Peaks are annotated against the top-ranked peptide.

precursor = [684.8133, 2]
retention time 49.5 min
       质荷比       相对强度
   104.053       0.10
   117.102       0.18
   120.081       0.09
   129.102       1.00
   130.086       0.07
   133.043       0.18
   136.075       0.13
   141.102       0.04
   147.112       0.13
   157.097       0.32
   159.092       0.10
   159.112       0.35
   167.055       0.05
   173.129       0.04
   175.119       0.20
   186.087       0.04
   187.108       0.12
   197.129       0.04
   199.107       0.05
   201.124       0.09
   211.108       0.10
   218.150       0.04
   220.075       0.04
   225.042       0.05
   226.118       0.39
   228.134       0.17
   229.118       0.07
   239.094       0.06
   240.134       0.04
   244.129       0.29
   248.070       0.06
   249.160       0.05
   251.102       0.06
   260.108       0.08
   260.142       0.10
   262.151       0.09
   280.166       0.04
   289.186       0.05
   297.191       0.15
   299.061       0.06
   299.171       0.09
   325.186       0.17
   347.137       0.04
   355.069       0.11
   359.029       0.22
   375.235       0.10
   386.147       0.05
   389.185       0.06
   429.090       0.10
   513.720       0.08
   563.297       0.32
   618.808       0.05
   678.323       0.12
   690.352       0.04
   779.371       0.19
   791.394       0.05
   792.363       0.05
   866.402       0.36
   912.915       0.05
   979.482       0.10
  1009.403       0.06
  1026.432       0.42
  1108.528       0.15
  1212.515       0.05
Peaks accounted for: 175.119 -> y1 +R | 375.235 -> y3 +SI | 563.297 -> y5 +GM | 678.323 -> y6 +D | 779.371 -> y7 +T | 866.402 -> y8 +S | 1026.432 -> y9 +C(+57.02) | 513.720 -> y9^2+ | 157.097 -> b2 +GV | 244.129 -> b3 +S | 1009.403 -> y9-NH3 | 226.118 -> b3-H2O | 325.186 -> b4-H2O | 129.102 -> a2 | 159.112 -> internal VS-CO | 173.129 -> internal SI-CO | 187.108 -> internal VS | 201.124 -> internal SI | 220.075 -> internal C(+57.02)S-CO | 248.070 -> internal C(+57.02)S | 260.108 -> internal VC(+57.02) | 347.137 -> internal SVC(+57.02) | 389.185 -> internal GMSI | 104.053 -> imm(M) | 133.043 -> imm(C(cam))
Candidates:
  GVSVC(+57.02)STDGMSIR	confident
Modified residues: carbamidomethylation on C5
Error: -3.9 ppm
Share of listed intensity explained: 62%
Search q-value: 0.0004
Taxon: Salmo salar
Measured neutral mass: 1367.612 Da
Termini: one end was not made by the enzyme

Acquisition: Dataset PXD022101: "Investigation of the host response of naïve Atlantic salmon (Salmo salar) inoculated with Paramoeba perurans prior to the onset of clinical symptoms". The analysed material came from Salmo salar. Sample details: material: blood serum. Digestion enzyme: trypsin. The mass spectrometer used was Q Exactive, with HCD as the fragmentation method.